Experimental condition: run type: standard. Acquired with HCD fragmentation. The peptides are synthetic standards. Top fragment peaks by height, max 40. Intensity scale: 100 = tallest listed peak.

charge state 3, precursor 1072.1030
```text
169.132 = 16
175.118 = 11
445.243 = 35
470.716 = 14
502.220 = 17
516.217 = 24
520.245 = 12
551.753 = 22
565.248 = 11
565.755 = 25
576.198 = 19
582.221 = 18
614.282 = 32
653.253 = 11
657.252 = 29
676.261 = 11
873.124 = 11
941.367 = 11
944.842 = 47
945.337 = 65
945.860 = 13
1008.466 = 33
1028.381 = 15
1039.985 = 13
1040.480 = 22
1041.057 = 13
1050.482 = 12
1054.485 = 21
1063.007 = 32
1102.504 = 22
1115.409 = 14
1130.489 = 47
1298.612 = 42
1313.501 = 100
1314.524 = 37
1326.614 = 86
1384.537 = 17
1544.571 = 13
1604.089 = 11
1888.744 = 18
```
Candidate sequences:
- PVC[Carbamidomethyl]RPTC[Carbamidomethyl]C[Carbamidomethyl]VPVPSC[Carbamidomethyl]C[Carbamidomethyl]APTSSC[Carbamidomethyl]QASC[Carbamidomethyl]C[Carbamidomethyl]R, very likely, 90%
Mods: carbamidomethylation on C3, carbamidomethylation on C7, carbamidomethylation on C8, carbamidomethylation on C14, carbamidomethylation on C15, carbamidomethylation on C21, carbamidomethylation on C25 and carbamidomethylation on C26
Formula: C123H204N42O43S8
Calculated monoisotopic mass: 3213.2833 Da
Precursor error: +1.2 ppm
Intensity explained: 62%
Fragment matches: 169.132: a2 | 175.118: y1 | 516.217: b8^2+ | 565.755: b9^2+ | 582.221: y4 | 614.282: b10^2+ | 653.253: y5 | 657.252: y11^2+ | 944.842: y16^2+ | 945.337: y16^2+ isotope | 1028.381: y8 | 1102.504: a9 | 1115.409: y9 | 1130.489: b9 | 1298.612: a11 | 1313.501: y11 | 1326.614: b11 | 1384.537: y12 | 1544.571: y13